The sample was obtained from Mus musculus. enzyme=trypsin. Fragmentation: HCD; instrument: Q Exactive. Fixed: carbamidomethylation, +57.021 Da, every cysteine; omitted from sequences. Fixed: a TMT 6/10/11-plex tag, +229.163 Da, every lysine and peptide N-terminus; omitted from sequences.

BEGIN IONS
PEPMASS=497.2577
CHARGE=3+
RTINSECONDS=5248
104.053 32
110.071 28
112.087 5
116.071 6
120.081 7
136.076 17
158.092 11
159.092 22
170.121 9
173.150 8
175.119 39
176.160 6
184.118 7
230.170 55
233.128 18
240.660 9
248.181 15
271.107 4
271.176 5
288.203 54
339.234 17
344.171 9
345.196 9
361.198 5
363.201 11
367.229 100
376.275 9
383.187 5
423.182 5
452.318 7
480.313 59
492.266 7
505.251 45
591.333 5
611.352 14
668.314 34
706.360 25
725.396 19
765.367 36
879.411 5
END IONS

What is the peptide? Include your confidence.
HLMNPYGSWR 0.99

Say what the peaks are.
175.12: y_1 | 361.20: y_2 | 505.25: y_4 | 668.31: y_5 | 765.37: y_6 | 383.19: y_6²⁺ | 879.41: y_7 | 367.23: b_1 | 184.12: b_1²⁺ | 480.31: b_2 | 240.66: b_2²⁺ | 611.35: b_3 | 725.40: b_4 | 363.20: b_4²⁺ | 158.09: y_1-NH3 | 344.17: y_2-NH3 | 339.23: a_1 | 452.32: a_2 | 104.05: M immonium | 110.07: H immonium | 112.09: R-NH3 immonium | 136.08: Y immonium | 159.09: W immonium | 230.17: whole tag

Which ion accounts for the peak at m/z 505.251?
mz=505.251; ion=y_4; description=the last 4 residues (GSWR), charge 1+

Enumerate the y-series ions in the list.
y1, y2, y4, y5, y6 and y7.

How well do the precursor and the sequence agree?
From the calculated m/z, 497.2572, an error of +0.9 ppm follows.